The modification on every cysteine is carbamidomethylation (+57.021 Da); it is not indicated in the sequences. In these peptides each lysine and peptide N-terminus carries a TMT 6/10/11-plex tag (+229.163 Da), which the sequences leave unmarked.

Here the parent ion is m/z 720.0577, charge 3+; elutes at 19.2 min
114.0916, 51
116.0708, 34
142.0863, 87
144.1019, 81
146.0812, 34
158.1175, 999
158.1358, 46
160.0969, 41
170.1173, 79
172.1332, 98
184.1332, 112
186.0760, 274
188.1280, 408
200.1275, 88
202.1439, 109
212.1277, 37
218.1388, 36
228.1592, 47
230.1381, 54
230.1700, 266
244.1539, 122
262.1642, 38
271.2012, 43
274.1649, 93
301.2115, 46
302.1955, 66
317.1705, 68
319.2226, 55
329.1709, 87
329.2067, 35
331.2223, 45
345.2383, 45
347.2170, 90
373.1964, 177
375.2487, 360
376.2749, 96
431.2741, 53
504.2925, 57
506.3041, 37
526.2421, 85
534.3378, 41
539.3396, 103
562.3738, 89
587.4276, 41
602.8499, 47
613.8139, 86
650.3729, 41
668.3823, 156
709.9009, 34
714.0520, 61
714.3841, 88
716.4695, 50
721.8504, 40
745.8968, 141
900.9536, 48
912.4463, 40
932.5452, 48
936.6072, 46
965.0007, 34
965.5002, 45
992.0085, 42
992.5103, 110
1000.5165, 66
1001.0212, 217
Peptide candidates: {"KESEASREDEYK": 0.99}
Formula: C84[13C]12H155N20[15N]3O32; Calculated mass: 2157.1522 Da; Backbone bonds with an ion: 7 of 11; Protein's organism: Mus musculus; Neutral mass: 2157.151 Da; Order taken from the database: S3-E4, A5-R7, E8-D9
Fragment matches:
114.0916, 51 [?]
116.0708, 34 [?]
142.0863, 87 [?]
144.1019, 81 [?]
146.0812, 34 [?]
158.1175, 999 [?]
158.1358, 46 [?]
160.0969, 41 [?]
170.1173, 79 [?]
172.1332, 98 [?]
184.1332, 112 [?]
186.0760, 274 [?]
188.1280, 408 [?]
200.1275, 88 [?]
202.1439, 109 [?]
212.1277, 37 [?]
218.1388, 36 [?]
228.1592, 47 [?]
230.1381, 54 [?]
230.1700, 266 [tag ion]
244.1539, 122 [?]
262.1642, 38 [?]
271.2012, 43 [?]
274.1649, 93 [?]
301.2115, 46 [?]
302.1955, 66 [?]
317.1705, 68 [?]
319.2226, 55 [?]
329.1709, 87 [?]
329.2067, 35 [?]
331.2223, 45 [?]
345.2383, 45 [?]
347.2170, 90 [?]
373.1964, 177 [?]
375.2487, 360 [?]
376.2749, 96 [y1]
431.2741, 53 [?]
504.2925, 57 [?]
506.3041, 37 [?]
526.2421, 85 [?]
534.3378, 41 [?]
539.3396, 103 [y2]
562.3738, 89 [?]
587.4276, 41 [b1]
602.8499, 47 [?]
613.8139, 86 [y8^2]
650.3729, 41 [y3-H2O]
668.3823, 156 [y3]
709.9009, 34 [?]
714.0520, 61 [p-H2O^3]
714.3841, 88 [p-NH3^3]
716.4695, 50 [b2]
721.8504, 40 [y10^2]
745.8968, 141 [b9^2]
900.9536, 48 [?]
912.4463, 40 [y5]
932.5452, 48 [b4]
936.6072, 46 [?]
965.0007, 34 [?]
965.5002, 45 [?]
992.0085, 42 [?]
992.5103, 110 [?]
1000.5165, 66 [?]
1001.0212, 217 [?]

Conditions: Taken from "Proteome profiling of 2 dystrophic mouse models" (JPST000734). Organism(s): Mus musculus. Experimental condition: strain: C57BL/6 background; material: tibialis anterior muscle; health: mixed: healthy and Duchenne muscular dystrophy models; multiplexed genotypes: wild type, mdx, mdx52 (3 mice each); fraction: IEF fraction 57. The digestion used trypsin. Fragment spectra were generated by HCD and measured on Q Exactive.